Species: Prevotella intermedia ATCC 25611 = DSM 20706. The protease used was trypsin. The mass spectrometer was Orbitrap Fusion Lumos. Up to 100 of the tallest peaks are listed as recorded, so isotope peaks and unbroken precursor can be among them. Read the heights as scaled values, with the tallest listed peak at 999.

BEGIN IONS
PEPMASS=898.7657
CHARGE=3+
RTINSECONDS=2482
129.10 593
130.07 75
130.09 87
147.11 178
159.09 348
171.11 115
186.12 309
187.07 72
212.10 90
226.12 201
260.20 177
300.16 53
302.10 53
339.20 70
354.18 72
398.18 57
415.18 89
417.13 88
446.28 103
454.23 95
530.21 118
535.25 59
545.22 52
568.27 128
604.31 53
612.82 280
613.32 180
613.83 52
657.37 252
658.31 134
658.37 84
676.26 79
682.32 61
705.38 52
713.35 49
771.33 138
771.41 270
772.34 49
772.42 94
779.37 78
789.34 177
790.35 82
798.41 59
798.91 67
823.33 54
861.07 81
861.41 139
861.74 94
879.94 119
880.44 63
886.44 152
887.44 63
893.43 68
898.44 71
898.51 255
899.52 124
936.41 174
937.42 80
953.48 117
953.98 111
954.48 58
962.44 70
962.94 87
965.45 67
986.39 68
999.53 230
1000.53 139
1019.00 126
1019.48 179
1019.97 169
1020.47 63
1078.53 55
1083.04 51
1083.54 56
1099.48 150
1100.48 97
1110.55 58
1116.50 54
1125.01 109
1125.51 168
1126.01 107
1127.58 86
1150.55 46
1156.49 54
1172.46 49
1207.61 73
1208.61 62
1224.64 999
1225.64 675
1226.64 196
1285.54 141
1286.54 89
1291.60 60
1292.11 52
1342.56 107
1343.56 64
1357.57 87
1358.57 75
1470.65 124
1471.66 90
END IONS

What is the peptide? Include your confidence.
IGEDDKMFYGEGKPQLDNPNWLK
Assignment confidence: 0.99
Close rivals: nothing close

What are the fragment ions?
y1-H2O 129.10
y1-NH3 130.09
y1 147.11
Imm-W 159.09
b2 171.11
int(GK) 186.12
int(GE) 187.07
int(NP) 212.10
int(PQ) 226.12
y2 260.20
b3 300.16
int(GED) 302.10
int(PQL) 339.20
int(PNW) 398.18
b4 415.18
int(GEDD) 417.13
y3 446.28
int(PQLD) 454.23
b5 530.21
int(PQLDN) 568.27
y10-NH3++ 604.31
y10++ 612.82
y10++ isotope 613.32
y10++ 2nd isotope 613.83
y5 657.37
b6 658.31
y5 isotope 658.37
y12++ 705.38
b7-H2O 771.33
y6 771.41
b7-H2O isotope 772.34
y6 isotope 772.42
b7 789.34
b7 isotope 790.35
y14++ 798.41
y14++ isotope 798.91
y22+++ 861.07
y22+++ isotope 861.41
y22+++ 2nd isotope 861.74
y15++ 879.94
y15++ isotope 880.44
y7 886.44
y7 isotope 887.44
b8 936.41
b8 isotope 937.42
y16++ 953.48
y16++ isotope 953.98
y16++ 2nd isotope 954.48
b17++ 962.44
b17++ isotope 962.94
y8 999.53
y8 isotope 1000.53
y17++ 1019.00
y18++ 1083.04
y18++ isotope 1083.54
b9 1099.48
b9 isotope 1100.48
y9-NH3 1110.55
b20-NH3++ 1116.50
b20++ 1125.01
b20++ isotope 1125.51
b20++ 2nd isotope 1126.01
y9 1127.58
b10 1156.49
y10-NH3 1207.61
y10-NH3 isotope 1208.61
y10 1224.64
y10 isotope 1225.64
y10 2nd isotope 1226.64
b11 1285.54
b11 isotope 1286.54
b12 1342.56
b12 isotope 1343.56
b13 1470.65
b13 isotope 1471.66